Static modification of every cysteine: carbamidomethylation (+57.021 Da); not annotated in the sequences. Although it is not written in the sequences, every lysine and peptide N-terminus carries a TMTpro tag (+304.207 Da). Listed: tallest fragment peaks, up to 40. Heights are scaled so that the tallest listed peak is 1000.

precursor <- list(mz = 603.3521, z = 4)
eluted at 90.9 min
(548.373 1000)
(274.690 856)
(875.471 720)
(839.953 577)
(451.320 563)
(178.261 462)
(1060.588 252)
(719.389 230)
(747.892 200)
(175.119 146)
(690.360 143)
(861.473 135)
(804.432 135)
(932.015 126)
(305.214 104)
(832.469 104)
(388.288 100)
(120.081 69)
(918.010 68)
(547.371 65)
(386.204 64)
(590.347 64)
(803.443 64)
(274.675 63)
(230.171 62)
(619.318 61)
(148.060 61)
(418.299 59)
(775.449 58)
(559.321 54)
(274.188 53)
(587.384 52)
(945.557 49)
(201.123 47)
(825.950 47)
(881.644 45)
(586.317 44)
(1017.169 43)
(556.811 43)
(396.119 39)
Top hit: LGDEILDYRDLAALPK
Confidence: 99%
Other contenders: none
PTMs: only the fixed ones | Molecular formula: C97[13C]14H182N22[15N]4O32 | Matched intensity: 71% | Bond coverage: 12 of 15 | Species: Mus musculus | Precursor neutral mass: 2409.379 Da
Annotated peaks: y(2) (548.373) | y(2)^2 (274.690) | b(13)^2 (875.471) | b(12)^2 (839.953) | y(1) (451.320) | b(7) (1060.588) | b(4) (719.389) | b(10)^2 (747.892) | b(11)^2 (804.432) | b(14)^2 (932.015) | tag ion (305.214) | b(5) (832.469) | b(3) (590.347) | b(1) (418.299) | b(6) (945.557)

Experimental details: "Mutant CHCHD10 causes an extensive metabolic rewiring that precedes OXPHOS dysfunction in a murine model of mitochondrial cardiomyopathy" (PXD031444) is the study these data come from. Source species: Mus musculus. Sample conditions: material: heart. Peptides were produced with trypsin as the protease. MS instrument: Orbitrap Fusion Lumos | fragmentation: HCD.